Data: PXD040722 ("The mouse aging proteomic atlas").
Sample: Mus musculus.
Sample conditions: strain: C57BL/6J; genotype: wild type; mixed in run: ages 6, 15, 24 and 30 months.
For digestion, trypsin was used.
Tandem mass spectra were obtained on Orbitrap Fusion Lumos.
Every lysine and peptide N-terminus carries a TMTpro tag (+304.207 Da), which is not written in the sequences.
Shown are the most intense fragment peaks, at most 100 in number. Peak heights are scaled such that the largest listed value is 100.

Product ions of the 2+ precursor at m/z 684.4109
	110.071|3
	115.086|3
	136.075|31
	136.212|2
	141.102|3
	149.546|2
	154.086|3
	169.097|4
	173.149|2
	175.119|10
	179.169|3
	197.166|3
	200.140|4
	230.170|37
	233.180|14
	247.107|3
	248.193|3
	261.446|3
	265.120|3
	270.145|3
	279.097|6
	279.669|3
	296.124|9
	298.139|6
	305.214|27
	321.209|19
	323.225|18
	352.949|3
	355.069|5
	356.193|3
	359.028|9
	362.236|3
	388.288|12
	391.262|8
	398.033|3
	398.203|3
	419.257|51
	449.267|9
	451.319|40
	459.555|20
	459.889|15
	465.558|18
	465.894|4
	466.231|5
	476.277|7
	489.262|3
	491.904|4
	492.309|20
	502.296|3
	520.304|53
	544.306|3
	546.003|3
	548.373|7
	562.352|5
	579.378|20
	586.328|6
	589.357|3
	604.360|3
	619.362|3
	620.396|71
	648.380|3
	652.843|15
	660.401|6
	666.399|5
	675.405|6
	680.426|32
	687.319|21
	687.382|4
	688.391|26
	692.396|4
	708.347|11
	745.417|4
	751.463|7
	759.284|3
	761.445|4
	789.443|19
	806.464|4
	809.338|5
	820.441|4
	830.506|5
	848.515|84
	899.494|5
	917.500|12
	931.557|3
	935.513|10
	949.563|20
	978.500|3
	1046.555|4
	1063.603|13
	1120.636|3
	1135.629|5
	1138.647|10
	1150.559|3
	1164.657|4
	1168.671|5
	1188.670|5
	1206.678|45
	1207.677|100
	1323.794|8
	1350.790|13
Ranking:
  NTPATQK (99%)
Formula: C47[13C]14H104N12[15N]4O18; Monoisotopic mass: 1366.8066 Da; Precursor mass error: +0.5 ppm; Matched intensity: 39%; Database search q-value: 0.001; From protein: Zinc finger protein 800 (Znf800, Q0VEE6); Protein positions: 440-446; Observed mass: 1366.807 Da
Matched peaks: y1 (451.319), y2 (579.378), y3 (680.426), y4 (751.463), y5 (848.515), y6 (949.563), b1 (419.257), b2 (520.304), b4 (688.391), b5 (789.443), b6 (917.500), y2-17 (562.352), y5-18 (830.506), y6-18 (931.557), b2-18 (502.296), b6-18 (899.494), a1 (391.262), a2 (492.309), a3 (589.357), a4 (660.401), a5 (761.445), precursor-18(2+) (675.405), TPA internal (270.145), PATQ internal (398.203), intact tag (305.214)